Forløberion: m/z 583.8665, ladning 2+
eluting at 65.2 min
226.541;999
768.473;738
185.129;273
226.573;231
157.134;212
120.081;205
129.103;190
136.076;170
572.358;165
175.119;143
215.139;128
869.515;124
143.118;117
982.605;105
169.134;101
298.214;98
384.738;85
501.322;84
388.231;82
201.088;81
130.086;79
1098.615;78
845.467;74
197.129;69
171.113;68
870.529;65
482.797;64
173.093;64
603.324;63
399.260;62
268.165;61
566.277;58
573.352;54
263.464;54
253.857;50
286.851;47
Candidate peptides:
  ALLTPVAIAAAR	99%
Modifications: none; Formula: C53H95N15O14; Monoisotopic mass: 1165.7183 Da; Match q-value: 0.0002; Neutral mass: 1165.718 Da
Labelled peaks:
226.541;999 none
768.473;738 y8
185.129;273 b2
226.573;231 none
157.134;212 a2
120.081;205 none
129.103;190 none
136.076;170 none
572.358;165 y6
175.119;143 y1
215.139;128 internal LT
869.515;124 y9
143.118;117 internal VA-CO
982.605;105 y10
169.134;101 internal PV-CO
298.214;98 b3
384.738;85 y8²⁺
501.322;84 y5
388.231;82 y4
201.088;81 none
130.086;79 none
1098.615;78 none
845.467;74 none
197.129;69 internal PV
171.113;68 internal VA
870.529;65 none
482.797;64 y10-H2O²⁺
173.093;64 none
603.324;63 none
399.260;62 b4
268.165;61 internal PVA
566.277;58 none
573.352;54 none
263.464;54 none
253.857;50 none
286.851;47 none

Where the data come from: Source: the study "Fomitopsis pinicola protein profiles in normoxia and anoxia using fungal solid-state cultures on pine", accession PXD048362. The sample analysed here came from Fomitopsis pinicola. Digestion of the proteins employed trypsin. What were the spectra measured on? Orbitrap Exploris 480.